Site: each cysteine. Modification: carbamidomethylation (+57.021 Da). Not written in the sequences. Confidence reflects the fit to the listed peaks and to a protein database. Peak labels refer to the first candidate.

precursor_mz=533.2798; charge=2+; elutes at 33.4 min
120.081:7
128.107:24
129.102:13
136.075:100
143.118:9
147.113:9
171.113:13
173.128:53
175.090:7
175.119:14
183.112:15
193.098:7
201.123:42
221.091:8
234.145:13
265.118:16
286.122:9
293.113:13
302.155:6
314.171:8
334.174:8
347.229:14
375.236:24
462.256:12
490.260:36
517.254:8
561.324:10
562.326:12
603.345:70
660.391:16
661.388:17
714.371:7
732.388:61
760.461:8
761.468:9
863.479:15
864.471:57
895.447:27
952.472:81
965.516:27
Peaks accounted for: 136.08 -> imm Y, 952.47 -> y8, 603.35 -> y5, 732.39 -> y6, 173.13 -> internal SL-CO, 201.12 -> internal SL, 490.26 -> y4, 895.45 -> y7, 375.24 -> y3, 265.12 -> internal YE-CO, 183.11 -> internal SL-H2O, 175.12 -> y1, 171.11 -> b2, 293.11 -> internal YE, 143.12 -> a2, 334.17 -> b3, 221.09 -> internal GY, 714.37 -> y6-H2O, 193.10 -> internal GY-CO
Best candidate: LGYELDSLR [confident, 99%]
Modified residues: none
Chemical formula: C47H76N12O16
Cleavages seen: 7 of 8
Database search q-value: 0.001
Precursor neutral mass: 1064.545 Da
Stretches of unproven order: S7-L8

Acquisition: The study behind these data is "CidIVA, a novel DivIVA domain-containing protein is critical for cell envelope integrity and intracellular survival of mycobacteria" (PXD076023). The study examines the function of DivIVA-domain proteins of Mycobacterium smegmatis, here the interaction partners of Msm5083 in lipid biogenesis. Anti-FLAG immunoprecipitates from a strain expressing 3XFLAG-tagged Msm5083 and from a control strain carrying the empty 3XFLAG vector, both grown 12 h, were compared in four biological replicates each. Sample details: organism: Mycobacterium smegmatis; material: cell lysate immunoprecipitate; treatment: anti-FLAG pull-down; time: 12 h growth. For digestion, trypsin was used. Note that the data were acquired on orbitrap with HCD fragmentation.